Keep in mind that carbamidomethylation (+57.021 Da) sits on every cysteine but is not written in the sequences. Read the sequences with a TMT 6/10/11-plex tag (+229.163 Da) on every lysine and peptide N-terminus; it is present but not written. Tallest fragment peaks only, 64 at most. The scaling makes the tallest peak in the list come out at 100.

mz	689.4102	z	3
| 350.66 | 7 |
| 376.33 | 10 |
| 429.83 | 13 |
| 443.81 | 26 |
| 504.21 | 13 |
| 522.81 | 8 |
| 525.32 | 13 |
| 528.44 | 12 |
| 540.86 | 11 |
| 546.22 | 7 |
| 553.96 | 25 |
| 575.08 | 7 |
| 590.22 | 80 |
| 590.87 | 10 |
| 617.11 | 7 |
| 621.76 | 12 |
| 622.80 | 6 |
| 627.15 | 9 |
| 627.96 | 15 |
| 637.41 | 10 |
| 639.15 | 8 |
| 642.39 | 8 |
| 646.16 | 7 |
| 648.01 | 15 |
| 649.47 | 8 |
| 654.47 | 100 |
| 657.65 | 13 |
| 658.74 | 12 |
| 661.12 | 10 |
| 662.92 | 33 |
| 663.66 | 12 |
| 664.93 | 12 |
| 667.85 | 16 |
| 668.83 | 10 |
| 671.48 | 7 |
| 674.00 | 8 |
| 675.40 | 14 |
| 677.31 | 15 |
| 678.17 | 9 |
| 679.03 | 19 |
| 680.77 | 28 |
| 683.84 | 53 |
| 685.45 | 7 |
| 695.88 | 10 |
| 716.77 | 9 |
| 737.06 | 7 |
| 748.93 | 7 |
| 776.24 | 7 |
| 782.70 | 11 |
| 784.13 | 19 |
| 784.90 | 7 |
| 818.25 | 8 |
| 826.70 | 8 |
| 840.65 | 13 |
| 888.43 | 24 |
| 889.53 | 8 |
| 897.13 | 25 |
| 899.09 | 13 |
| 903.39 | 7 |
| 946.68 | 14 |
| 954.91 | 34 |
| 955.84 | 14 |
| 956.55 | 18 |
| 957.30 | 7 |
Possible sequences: {"KLGEYGFQNAILVR": "50%", "KLGEYGFQNALIVR": "50%"}
Neutral mass: 2065.209 Da
Marked peaks for the first candidate:
- 443.81: b4²⁺
- 525.32: b5²⁺
- 553.96: b6²⁺
- 590.87: y10²⁺
- 685.45: y6
- 784.13: b10²⁺
- 840.65: b11²⁺
- 897.13: b12²⁺
- 946.68: b13²⁺

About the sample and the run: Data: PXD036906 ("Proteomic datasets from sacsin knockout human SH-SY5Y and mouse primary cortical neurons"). The sample derives from Mus musculus. Enzyme used for proteolysis: trypsin. The technique used to fragment the peptides was CID. The fragment scans are low resolution (about ±0.5 m/z).